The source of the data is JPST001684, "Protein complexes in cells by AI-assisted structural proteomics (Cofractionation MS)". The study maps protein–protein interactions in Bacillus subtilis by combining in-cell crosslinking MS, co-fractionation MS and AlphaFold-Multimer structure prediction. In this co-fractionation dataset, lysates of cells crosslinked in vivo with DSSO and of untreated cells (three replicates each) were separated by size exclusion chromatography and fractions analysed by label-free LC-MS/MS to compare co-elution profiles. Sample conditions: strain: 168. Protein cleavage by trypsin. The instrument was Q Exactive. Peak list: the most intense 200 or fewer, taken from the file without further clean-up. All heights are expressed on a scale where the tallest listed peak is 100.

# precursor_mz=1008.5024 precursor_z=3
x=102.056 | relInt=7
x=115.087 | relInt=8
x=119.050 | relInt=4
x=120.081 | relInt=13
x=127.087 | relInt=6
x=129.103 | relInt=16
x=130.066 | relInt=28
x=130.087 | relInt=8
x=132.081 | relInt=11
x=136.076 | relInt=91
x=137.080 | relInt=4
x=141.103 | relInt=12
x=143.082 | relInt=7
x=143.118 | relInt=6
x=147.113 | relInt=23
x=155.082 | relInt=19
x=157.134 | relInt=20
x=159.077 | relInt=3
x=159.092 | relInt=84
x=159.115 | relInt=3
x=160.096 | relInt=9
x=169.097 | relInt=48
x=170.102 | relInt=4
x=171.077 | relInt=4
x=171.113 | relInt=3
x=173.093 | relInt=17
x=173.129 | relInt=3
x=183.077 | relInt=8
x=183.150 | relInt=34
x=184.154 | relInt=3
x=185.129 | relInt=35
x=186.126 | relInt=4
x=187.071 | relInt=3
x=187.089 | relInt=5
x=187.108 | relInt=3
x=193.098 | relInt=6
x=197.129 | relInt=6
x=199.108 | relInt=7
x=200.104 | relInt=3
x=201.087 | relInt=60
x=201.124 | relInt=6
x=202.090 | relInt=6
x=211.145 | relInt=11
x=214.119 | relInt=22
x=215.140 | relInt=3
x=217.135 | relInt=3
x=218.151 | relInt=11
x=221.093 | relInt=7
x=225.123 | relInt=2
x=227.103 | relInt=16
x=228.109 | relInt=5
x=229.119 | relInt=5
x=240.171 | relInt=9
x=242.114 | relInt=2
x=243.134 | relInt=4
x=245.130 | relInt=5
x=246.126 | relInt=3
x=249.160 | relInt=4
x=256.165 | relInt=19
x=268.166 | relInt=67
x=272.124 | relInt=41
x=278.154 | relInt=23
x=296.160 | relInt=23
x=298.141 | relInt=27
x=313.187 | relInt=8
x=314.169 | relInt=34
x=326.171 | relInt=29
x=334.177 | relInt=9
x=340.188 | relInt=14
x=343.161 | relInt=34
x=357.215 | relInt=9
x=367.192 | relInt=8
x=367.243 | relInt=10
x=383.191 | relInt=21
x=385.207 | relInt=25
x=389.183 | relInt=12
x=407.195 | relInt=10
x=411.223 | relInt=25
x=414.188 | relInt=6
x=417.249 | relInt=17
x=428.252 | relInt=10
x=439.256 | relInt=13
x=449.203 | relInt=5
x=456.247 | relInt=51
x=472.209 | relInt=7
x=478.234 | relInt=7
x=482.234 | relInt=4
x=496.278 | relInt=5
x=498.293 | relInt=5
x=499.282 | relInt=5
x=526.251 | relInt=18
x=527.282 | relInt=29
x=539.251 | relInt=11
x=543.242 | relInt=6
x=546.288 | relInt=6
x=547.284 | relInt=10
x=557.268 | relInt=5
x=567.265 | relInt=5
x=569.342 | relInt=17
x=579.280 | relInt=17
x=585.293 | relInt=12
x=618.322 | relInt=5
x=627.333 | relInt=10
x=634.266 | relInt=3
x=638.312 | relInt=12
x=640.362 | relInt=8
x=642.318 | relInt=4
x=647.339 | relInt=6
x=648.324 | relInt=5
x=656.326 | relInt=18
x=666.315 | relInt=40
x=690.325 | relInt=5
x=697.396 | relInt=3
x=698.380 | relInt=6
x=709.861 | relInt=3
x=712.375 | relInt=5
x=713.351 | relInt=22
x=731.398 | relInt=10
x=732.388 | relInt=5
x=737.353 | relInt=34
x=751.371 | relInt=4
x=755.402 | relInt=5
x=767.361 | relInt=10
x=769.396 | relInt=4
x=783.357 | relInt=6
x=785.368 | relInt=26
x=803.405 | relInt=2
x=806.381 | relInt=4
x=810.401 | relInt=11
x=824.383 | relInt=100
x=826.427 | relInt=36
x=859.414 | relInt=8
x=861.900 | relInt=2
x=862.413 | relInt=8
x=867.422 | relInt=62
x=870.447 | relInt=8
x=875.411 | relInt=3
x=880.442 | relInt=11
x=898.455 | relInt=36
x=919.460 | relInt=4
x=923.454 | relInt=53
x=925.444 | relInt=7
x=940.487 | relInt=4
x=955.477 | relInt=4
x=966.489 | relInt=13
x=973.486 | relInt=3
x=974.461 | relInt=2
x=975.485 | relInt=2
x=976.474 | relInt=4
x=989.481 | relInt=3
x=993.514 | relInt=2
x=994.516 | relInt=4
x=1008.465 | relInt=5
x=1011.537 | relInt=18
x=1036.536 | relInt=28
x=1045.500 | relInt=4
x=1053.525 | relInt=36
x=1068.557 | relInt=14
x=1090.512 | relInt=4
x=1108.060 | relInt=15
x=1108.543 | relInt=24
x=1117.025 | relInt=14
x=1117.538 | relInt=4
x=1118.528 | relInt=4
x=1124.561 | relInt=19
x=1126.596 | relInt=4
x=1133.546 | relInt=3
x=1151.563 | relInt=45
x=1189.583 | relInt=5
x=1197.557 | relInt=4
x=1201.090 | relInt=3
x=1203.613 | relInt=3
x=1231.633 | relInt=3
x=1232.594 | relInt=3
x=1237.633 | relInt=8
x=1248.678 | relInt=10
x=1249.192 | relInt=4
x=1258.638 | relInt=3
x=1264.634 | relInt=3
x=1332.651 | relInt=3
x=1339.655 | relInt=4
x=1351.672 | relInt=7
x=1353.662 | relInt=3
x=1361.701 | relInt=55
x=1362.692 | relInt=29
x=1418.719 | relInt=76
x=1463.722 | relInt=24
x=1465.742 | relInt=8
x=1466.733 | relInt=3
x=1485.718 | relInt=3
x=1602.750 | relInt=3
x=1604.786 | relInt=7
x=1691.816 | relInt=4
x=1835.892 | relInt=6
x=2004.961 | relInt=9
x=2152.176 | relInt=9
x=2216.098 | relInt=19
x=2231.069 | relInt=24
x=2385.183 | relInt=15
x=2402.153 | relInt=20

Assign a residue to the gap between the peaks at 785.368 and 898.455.
Difference 113.087, in line with leucine or isoleucine (L/I) (residue mass 113.084).

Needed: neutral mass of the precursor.
3022.485 Da, calculated as (m/z − 1.00728) × 3.

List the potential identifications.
{"EAIADGVELIGYTSWGPIDLVSASTAEMK": "99%"}

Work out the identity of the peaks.
147.113  y1
278.154  y2
407.195  y3
478.234  y4
579.280  y5
666.315  y6
737.353  y7
824.383  y8
923.454  y9
1036.536  y10
1151.563  y11
1264.634  y12
1361.701  y13
1418.719  y14
709.861  y14++
1604.786  y15
1691.816  y16
201.087  b2
314.169  b3
385.207  b4
656.326  b7
785.368  b8
898.455  b9
1011.537  b10
1068.557  b11
1231.633  b12
129.103  y1-H2O
130.087  y1-NH3
389.183  y3-H2O
806.381  y8-H2O
1133.546  y11-H2O
183.077  b2-H2O
296.160  b3-H2O
539.251  b6-H2O
638.312  b7-H2O
767.361  b8-H2O
880.442  b9-H2O
102.056  a1
173.093  a2
357.215  a4
127.087  int. GP-CO
143.118  int. IG-CO
155.082  int. GP
157.134  int. AI-CO
159.077  int. SA
159.115  int. VS-CO
169.097  int. VS-H2O
171.113  int. IG
183.150  int. PI-CO
185.129  int. AI
187.071  int. AD
187.108  int. VS
193.098  int. GY-CO
201.124  int. VE-CO
211.145  int. PI
215.140  int. EL-CO
221.093  int. GY
225.123  int. EL-H2O
229.119  int. VE
243.134  int. EL
256.165  int. AIA
268.166  int. GPI
272.124  int. DGV
326.171  int. PID
334.177  int. IGY
343.161  int. ADGV
383.191  int. GPID
439.256  int. PIDL
136.076  immonium Y
159.092  immonium W
137.080  immonium Y M+1
160.096  immonium W M+1
170.102  int. VS-H2O M+1
184.154  int. PI-CO M+1
202.090  b2 M+1

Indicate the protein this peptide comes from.
Aryl-phospho-beta-D-glucosidase BglH (bglH, P40740), residues 401 to 429.

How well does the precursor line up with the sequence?
The error is +0.3 ppm, given a calculated m/z of 1008.5021.